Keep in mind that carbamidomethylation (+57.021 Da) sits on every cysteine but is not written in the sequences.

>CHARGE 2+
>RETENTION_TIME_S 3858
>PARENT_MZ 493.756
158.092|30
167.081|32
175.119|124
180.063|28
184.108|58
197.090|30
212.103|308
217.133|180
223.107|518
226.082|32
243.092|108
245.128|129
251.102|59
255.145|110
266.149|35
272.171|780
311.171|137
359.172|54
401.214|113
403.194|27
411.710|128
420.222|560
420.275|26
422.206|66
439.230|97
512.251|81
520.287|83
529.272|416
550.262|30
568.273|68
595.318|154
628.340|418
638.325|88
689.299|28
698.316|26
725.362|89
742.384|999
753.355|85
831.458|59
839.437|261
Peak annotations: 175.119 = y1 | 272.171 = y2 | 401.214 = y3 | 529.272 = y4 | 628.340 = y5 | 742.384 = y6 | 839.437 = y7 | 420.222 = y7^2 | 245.128 = b2 | 359.172 = b3 | 158.092 = y1-NH3 | 255.145 = y2-NH3 | 512.251 = y4-NH3 | 725.362 = y6-NH3 | 411.710 = y7-NH3^2 | 698.316 = b6-NH3 | 217.133 = a2 | 184.108 = internal-PN-CO | 212.103 = internal-PN | 311.171 = internal-PNV | 439.230 = internal-PNVQ | 568.273 = internal-PNVQE
Call: FPNVQEPR
P(correct): 0.99
PTMs: none; Intensity explained: 78%; Bond coverage: 7 of 7; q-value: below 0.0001

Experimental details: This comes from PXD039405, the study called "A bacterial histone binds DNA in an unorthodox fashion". Sample details: organism: Bdellovibrio bacteriovorus; material: cells; extract: whole cell extract; method: Q Exactive, HCD, 120 min gradient. Proteolysis was carried out with trypsin. The experiment used HCD for fragmentation.